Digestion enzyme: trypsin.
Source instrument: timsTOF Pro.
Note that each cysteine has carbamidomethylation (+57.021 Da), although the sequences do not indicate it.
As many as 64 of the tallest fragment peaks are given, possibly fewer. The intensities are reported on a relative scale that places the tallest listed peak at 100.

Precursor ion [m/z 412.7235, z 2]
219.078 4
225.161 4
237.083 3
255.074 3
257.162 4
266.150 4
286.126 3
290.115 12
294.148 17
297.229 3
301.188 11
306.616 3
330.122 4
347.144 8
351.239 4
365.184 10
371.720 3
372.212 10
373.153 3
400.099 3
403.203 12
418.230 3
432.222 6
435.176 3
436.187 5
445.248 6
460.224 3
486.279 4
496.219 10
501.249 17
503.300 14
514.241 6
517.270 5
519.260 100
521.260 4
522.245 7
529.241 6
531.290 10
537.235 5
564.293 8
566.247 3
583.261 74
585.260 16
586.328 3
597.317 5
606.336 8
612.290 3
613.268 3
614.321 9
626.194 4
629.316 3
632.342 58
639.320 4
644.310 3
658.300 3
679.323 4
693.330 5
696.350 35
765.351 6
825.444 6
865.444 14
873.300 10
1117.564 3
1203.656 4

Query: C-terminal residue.
Lysine, K.

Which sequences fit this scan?
KISMAM[+15.9949]K
Confidence in the match: 99%

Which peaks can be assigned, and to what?
b2-17 at 225.161, b5^2+ at 266.150, internal SMA at 290.115, y2 at 294.148, y3-64 at 301.188, y3 at 365.184, y4 at 496.219, a5 at 503.300, y5-64 at 519.260, b5 at 531.290, y5 at 583.261, y6-64 at 632.342, y6-17 at 679.323, y6 at 696.350